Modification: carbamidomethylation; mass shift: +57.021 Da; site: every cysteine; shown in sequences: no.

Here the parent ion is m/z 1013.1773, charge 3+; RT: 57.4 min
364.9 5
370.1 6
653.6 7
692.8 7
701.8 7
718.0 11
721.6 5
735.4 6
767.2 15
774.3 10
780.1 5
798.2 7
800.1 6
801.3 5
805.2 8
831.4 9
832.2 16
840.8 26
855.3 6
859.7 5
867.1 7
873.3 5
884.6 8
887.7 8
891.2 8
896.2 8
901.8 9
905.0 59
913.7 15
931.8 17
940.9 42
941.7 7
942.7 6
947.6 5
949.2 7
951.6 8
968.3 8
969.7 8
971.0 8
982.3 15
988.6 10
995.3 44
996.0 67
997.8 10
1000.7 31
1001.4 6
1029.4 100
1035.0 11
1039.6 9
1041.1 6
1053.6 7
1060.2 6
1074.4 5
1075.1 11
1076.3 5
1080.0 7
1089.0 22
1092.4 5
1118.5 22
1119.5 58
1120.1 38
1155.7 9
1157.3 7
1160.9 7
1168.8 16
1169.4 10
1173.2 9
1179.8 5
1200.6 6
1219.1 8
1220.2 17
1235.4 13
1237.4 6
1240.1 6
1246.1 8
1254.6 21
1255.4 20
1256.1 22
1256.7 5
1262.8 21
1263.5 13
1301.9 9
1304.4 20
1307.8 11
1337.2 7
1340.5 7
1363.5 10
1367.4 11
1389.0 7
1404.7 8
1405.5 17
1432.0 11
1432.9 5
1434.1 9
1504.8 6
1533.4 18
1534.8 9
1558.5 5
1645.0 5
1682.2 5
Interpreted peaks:
y9 1029.4
y13 1504.8
y16²⁺ +QAV 901.8
y21³⁺ 805.2
b13²⁺ 718.0
b14²⁺ +V 767.2
b15²⁺ +F 840.8
b17²⁺ +EA 940.9
b19²⁺ +QP 1053.6
b20²⁺ +A 1089.0
b22²⁺ +PA 1173.2
y12-NH3 1340.5
b18-H2O²⁺ 996.0
Leading candidate: SIPDLVHNFVLQAVFEAQPAPAEEMER [secure]
Molecular formula: C136H209N35O42S
Theoretical neutral mass: 3036.5015 Da
Precursor error: +2.8 ppm
Explained intensity: 25%
Bond coverage: 10 of 26
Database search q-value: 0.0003
Protein: Multifunctional fusion protein (murB, B2UPW2)
Organism: Akkermansia muciniphila
Precursor neutral mass: 3036.510 Da
Residues whose order the peaks leave open: S1-V6, H7-L11, Q12-A13, E16-A17, P21-A22, E23-R27

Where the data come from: Material from Akkermansia muciniphila ATCC BAA-835 was analysed. Conditions of this sample: strain: Muc T (ATCC BAA-835); material: cells; genotype: wild type; medium: basal medium with 0.5% purified mucin; time: 15 h. For digestion, trypsin was used. Acquisition: CID on LTQ Orbitrap. Fragment masses are of low resolution, good to about 0.5 m/z.